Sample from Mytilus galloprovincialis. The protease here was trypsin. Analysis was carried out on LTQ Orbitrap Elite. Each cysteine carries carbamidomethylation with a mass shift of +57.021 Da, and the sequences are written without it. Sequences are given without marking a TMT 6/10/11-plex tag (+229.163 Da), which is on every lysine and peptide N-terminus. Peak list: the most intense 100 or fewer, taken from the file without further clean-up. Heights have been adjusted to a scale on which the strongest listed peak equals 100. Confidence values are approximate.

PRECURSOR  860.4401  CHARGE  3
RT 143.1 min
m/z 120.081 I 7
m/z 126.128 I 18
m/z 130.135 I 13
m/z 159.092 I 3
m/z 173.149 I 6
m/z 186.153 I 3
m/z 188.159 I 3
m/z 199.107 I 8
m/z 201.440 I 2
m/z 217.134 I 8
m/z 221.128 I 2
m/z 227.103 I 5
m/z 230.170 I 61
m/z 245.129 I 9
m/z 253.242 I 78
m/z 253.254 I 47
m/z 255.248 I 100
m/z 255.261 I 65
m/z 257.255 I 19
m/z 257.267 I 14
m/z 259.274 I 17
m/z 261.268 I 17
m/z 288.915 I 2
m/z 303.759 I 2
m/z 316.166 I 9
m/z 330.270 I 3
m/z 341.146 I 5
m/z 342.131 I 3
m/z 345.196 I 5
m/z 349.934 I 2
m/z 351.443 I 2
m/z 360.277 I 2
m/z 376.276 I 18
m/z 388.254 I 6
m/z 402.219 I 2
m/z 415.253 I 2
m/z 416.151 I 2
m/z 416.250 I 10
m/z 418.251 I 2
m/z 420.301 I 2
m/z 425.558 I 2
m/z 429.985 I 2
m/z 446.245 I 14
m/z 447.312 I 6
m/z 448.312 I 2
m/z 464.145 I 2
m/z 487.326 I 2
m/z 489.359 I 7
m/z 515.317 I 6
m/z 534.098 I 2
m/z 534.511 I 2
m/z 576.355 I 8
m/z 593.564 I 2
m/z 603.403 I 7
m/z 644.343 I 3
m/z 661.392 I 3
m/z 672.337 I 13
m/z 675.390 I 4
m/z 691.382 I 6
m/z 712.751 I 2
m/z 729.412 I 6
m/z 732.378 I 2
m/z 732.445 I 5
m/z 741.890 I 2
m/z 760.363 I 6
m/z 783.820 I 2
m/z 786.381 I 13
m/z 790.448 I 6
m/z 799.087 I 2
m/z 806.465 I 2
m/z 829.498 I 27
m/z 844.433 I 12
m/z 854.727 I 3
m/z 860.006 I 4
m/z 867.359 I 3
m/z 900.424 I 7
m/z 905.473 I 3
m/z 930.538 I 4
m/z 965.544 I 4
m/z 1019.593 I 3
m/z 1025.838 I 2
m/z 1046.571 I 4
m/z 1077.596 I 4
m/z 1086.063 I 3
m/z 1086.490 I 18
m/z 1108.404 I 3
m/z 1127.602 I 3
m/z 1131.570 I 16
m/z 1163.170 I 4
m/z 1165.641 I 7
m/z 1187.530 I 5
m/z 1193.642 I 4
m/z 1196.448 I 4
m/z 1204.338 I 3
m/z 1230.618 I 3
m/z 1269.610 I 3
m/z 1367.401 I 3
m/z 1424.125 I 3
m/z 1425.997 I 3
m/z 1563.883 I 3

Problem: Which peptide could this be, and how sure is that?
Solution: DTPENNADTPFAFTPENIK
Estimated confidence: 99%
Runners-up: none close

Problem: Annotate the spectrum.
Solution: 376.276 = y1+, 489.359 = y2+, 603.403 = y3+, 732.445 = y4+, 829.498 = y5+, 415.253 = y5++, 930.538 = y6+, 1077.596 = y7+, 345.196 = b1+, 446.245 = b2+, 672.337 = b4+, 786.381 = b5+, 900.424 = b6+, 1086.490 = b8+, 1187.530 = b9+, 418.251 = a2+, 644.343 = a4+, 120.081 = F immonium, 230.170 = cleaved tag, 126.128 = tag reporter, 130.135 = tag reporter
Likely co-fragmented peptide: WVVDDKFVPEDVDEAK [z=3] - 447.312 = y2+, 515.317 = b2+, 576.355 = y3+, 691.382 = y4+, 729.412 = b4+, 790.448 = y5+, 844.433 = b5+, 905.473 = y6+, 1131.570 = y8+